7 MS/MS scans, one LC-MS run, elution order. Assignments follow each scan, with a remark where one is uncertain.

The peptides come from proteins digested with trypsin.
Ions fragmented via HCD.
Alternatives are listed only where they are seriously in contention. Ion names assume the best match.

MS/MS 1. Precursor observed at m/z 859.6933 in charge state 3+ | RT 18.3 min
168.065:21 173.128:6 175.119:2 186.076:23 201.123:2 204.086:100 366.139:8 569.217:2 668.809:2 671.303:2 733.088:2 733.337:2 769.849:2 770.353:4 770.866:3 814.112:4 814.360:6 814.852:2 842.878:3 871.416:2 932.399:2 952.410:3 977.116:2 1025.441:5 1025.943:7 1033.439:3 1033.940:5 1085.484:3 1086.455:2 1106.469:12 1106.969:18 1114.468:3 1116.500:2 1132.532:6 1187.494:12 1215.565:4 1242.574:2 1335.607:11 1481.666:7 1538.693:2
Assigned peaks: [(175.119, "y1"), (671.303, "y5"), (871.416, "y7"), (168.065, "HexNAc-2H2O oxonium"), (186.076, "HexNAc-H2O oxonium"), (204.086, "HexNAc oxonium"), (366.139, "HexHexNAc oxonium"), (769.849, "Y2²⁺"), (842.878, "Y2+Fuc²⁺"), (1132.532, "Y0"), (1335.607, "Y1"), (1481.666, "Y1+Fuc"), (1538.693, "Y2"), (173.128, "int TV-CO"), (201.123, "int TV")]
Suggested sequence: N[+1444.5339]FTVAC[+57.0215]QHR, probability 90%
Elemental formula: C103H165N21O53S
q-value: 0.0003
Observed mass: 2576.058 Da

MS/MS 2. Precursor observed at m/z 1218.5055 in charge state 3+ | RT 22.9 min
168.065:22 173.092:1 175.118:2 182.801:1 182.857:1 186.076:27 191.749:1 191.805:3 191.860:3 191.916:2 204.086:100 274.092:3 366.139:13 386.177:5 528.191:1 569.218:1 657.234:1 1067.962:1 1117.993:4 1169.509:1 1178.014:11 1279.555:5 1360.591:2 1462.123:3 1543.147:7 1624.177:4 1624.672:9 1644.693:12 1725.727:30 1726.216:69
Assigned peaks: none
Suggested sequence: no peptide assigned
Observed mass: 3652.495 Da

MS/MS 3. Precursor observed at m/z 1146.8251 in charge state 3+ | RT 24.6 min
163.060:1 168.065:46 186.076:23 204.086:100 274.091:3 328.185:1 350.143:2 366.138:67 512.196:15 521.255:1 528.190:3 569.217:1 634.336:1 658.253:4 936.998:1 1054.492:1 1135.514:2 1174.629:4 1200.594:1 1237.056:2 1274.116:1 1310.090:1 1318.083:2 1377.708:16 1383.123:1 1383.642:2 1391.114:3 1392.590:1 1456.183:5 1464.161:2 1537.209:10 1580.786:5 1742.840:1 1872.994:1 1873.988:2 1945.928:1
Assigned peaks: [(521.255, "y5"), (634.336, "y6"), (328.185, "b3"), (168.065, "HexNAc-2H2O oxonium"), (186.076, "HexNAc-H2O oxonium"), (204.086, "HexNAc oxonium"), (366.138, "HexHexNAc oxonium"), (512.196, "HexHexNAcFuc oxonium"), (528.190, "Hex2HexNAc oxonium"), (1174.629, "Y0"), (1377.708, "Y1"), (1580.786, "Y2"), (1742.840, "Y3")]
Suggested sequence: IVDVNLTSEGK plus an N-glycan near 2264 Da; its composition is open, probability 90%
Observed mass: 3437.453 Da

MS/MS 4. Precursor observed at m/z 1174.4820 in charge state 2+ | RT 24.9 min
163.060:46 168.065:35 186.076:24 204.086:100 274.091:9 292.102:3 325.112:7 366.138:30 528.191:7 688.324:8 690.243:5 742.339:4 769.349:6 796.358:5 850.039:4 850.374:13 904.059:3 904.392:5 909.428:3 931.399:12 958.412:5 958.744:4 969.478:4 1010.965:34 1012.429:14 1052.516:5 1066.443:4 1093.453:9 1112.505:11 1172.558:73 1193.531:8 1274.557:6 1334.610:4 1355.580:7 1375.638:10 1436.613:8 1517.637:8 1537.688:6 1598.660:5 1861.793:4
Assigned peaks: none
Suggested sequence: unidentified
Observed mass: 2346.949 Da

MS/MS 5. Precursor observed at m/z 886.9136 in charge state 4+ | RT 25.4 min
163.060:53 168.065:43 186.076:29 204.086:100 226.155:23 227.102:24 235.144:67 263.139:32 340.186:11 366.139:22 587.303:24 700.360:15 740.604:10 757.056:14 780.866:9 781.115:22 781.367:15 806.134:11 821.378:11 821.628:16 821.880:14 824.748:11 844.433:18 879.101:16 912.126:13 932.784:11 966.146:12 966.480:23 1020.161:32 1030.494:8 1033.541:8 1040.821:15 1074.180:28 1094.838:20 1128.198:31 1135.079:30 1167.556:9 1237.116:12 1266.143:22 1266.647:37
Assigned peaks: none
Suggested sequence: no reliable match
Observed mass: 3543.625 Da

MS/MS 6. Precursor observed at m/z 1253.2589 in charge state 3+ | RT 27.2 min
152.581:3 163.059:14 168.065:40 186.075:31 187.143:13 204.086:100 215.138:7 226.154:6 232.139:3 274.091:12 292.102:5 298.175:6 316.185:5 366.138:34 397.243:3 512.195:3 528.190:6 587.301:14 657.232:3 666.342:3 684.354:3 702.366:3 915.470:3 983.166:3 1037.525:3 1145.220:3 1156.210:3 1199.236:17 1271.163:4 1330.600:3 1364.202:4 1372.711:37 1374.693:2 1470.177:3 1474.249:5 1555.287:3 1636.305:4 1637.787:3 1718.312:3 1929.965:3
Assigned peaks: none
Suggested sequence: unknown
Observed mass: 3756.755 Da

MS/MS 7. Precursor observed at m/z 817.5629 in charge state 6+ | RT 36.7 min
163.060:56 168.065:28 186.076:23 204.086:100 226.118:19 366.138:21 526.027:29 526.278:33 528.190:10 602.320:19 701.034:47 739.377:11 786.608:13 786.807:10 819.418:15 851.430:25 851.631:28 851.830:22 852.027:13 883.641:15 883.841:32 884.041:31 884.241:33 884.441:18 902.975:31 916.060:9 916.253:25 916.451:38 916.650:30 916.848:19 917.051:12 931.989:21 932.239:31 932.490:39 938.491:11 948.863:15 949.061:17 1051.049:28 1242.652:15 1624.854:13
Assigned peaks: none
Suggested sequence: none found
Observed mass: 4899.334 Da